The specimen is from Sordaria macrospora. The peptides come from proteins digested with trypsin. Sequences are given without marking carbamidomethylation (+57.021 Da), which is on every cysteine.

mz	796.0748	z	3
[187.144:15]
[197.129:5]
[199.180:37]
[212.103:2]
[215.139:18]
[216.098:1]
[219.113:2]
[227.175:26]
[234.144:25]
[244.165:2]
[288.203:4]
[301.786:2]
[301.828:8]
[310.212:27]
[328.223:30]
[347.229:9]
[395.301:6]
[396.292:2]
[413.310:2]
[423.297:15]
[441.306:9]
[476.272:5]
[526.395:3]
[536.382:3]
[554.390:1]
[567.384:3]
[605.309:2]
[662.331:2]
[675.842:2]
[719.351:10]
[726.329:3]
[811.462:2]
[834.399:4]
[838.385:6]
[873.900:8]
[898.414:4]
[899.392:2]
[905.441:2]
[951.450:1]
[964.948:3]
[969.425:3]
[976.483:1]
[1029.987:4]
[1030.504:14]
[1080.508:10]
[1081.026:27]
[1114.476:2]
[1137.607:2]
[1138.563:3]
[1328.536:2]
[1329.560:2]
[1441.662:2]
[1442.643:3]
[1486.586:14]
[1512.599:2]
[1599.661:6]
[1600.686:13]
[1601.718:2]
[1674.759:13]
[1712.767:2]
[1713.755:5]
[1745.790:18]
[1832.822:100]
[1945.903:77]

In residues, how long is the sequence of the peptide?
Number of residues: 22.

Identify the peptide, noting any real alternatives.
LLTLLSAGNTGPREEDNEEISK
Assignment confidence: very strong

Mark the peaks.
187.144 [int(LT-CO)], 197.129 [int(LT-H2O)], 199.180 [a2], 215.139 [int(LT)], 216.098 [int(NT)], 227.175 [b2], 234.144 [y2], 310.212 [b3-H2O], 328.223 [b3], 347.229 [y3], 413.310 [a4], 423.297 [b4-H2O], 441.306 [b4], 476.272 [y4], 526.395 [a5], 536.382 [b5-H2O], 554.390 [b5], 605.309 [y5], 719.351 [y6], 964.948 [y18-NH3++], 1029.987 [y19++], 1080.508 [y20++], 1600.686 [y14-NH3], 1674.759 [y15], 1745.790 [y16], 1832.822 [y17], 1945.903 [y18]